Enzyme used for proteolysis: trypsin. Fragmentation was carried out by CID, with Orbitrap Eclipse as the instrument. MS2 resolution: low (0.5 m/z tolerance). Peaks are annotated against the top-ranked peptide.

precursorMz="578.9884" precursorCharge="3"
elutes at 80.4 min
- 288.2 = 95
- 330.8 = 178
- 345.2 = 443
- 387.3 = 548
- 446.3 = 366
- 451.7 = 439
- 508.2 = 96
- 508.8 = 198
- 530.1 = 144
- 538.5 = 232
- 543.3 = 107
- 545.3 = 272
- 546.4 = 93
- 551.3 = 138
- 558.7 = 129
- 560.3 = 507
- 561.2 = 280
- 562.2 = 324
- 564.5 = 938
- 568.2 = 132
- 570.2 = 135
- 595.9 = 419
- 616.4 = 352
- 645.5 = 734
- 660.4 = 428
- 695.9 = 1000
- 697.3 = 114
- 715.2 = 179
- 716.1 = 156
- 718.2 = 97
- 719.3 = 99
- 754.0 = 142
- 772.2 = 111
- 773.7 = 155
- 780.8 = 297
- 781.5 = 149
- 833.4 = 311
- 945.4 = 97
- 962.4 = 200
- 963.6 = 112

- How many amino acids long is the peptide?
  14 amino acid residues.

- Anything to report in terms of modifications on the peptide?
  Yes; a TMTpro tag on the N-terminus.

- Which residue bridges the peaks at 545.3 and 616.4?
  Here the gap is 71.1, a match for alanine (A) with its residue mass of 71.0.

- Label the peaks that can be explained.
  695.9  b11++
645.5  b10++
560.3  b8++
345.2  y3+
660.4  b4+
595.9  b9++
446.3  y4+
616.4  y6+
833.4  y8+
780.8  b13++
545.3  y5+
538.5  y10++
962.4  y9+
508.8  b7++
330.8  b4++
551.3  b8-H2O++
543.3  b3-H2O+
719.3  y7+
945.4  y9-NH3+
288.2  y2+
546.4  y5+ M+1

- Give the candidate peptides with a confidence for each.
  [TMTpro]-GAQVIENCAVTGIR
Confidence: very high

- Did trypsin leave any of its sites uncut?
  Missed cleavages: none.

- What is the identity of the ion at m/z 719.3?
  Peak at m/z 719.3, assigned y7+: the last 7 residues (CAVTGIR), charge 1+.

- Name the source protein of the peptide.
  Sarcosine dehydrogenase, mitochondrial (Sardh, Q99LB7), residues 229 to 242.